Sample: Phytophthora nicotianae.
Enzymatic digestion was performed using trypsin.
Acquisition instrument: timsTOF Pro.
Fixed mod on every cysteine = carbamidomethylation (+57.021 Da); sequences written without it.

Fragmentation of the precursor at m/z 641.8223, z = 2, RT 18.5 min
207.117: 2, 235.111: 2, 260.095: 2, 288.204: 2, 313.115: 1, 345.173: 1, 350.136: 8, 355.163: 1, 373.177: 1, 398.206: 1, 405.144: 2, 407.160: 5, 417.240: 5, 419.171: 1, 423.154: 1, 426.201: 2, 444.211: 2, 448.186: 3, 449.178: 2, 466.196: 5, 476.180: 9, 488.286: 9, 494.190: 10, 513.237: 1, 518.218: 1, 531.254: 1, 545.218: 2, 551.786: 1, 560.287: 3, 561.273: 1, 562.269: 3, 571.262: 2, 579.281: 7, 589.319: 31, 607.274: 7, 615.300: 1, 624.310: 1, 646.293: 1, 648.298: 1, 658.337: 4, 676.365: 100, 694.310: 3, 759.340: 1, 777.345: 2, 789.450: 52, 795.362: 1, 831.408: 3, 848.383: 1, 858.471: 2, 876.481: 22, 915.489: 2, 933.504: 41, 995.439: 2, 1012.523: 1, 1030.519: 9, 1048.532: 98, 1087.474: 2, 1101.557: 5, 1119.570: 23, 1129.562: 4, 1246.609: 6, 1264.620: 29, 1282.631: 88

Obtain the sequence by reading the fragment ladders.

Converting the precursor at m/z 641.8223 (2+) to neutral mass gives 1281.630 Da.

y ladder as read from the C-terminus, with water plus a proton (19.018) as the base:
y2 288.204: +269.186 = a gap consistent with L/I + R
y4 488.286: +200.082 = a gap consistent with A + E
y6 676.365: +188.079 = a gap consistent with G + M, or S + T
y7 789.450: +113.085 = L/I
y8 876.481: +87.031 = S
y9 933.504: +57.023 = G
y10 1048.532: +115.028 = D
y11 1119.570: +71.038 = A
Between the last y ion and the whole peptide (MH+): 163.07 = Y

b series, read from the N-terminus, starting from a proton (1.007):
b2 235.111: +234.104 = a gap consistent with A + Y, or F + S, or H + P
b3 350.136: +115.025 = D
b4 407.160: +57.024 = G
b5 494.190: +87.030 = S
b6 607.274: +113.084 = L/I
b7 694.310: +87.036 = S
b8 795.362: +101.052 = T
b10 995.439: +200.077 = a gap consistent with A + E
Last b ion to whole peptide (MH+, less water): 269.19 = a gap consistent with L/I + R

Together the steps give YADGSLST<gap 200.077><gap 269.186>, with each open stretch written as its mass. Any L could be I.

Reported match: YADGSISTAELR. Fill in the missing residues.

Gap 200.077 -> AE (200.080)
Gap 269.186 -> LR (269.185)
Calculated mass 1281.620 Da; observed 1281.630 Da.

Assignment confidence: very high, 99%
Ion assignments:
288.204,y2
488.286,y4
676.365,y6
789.450,y7
876.481,y8
933.504,y9
1048.532,y10
1119.570,y11
560.287,y11²⁺
235.111,b2
350.136,b3
407.160,b4
494.190,b5
607.274,b6
694.310,b7
795.362,b8
995.439,b10
858.471,y8-H2O
915.489,y9-H2O
1030.519,y10-H2O
1101.557,y11-H2O
476.180,b5-H2O
777.345,b8-H2O
848.383,b9-H2O
466.196,a5
579.281,a6
1282.631,prec